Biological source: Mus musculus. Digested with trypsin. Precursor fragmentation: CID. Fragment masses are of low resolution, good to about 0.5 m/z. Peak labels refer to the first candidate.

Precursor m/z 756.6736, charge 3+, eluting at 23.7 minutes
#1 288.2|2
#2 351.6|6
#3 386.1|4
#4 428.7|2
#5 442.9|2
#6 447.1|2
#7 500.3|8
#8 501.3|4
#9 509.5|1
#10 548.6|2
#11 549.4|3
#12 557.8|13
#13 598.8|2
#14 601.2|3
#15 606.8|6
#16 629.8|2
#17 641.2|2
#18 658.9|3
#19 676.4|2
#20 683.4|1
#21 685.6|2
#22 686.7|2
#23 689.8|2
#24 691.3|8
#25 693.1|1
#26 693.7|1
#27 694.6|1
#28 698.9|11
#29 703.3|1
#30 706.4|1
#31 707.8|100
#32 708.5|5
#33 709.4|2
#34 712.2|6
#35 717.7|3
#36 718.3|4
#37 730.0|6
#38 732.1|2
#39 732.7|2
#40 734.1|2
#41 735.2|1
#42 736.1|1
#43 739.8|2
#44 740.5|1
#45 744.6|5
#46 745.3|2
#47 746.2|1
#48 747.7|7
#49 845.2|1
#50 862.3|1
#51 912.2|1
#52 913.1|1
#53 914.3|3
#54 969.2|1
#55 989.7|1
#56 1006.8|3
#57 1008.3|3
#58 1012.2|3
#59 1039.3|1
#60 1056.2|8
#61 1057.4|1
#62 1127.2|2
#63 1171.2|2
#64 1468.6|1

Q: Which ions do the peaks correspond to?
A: 386.1 -> b3-H3PO4++, 442.9 -> b4-H3PO4++, 500.3 -> b5-H3PO4++, 549.4 -> b5++, 557.8 -> b6-H3PO4++, 601.2 -> b7-H3PO4++, 606.8 -> b6++, 629.8 -> b8-H3PO4++, 691.3 -> y13-H2O++, 698.9 -> b15+++, 1056.2 -> y10, 1057.4 -> y10 M+1, 1468.6 -> y14-H3PO4

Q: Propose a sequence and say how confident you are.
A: [+229.1629]-K[+229.1629]DS[+79.9663]LDDSGSC[+57.0215]MSGSQR
How sure: 99%

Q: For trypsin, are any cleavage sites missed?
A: The peptide has 1, after K1.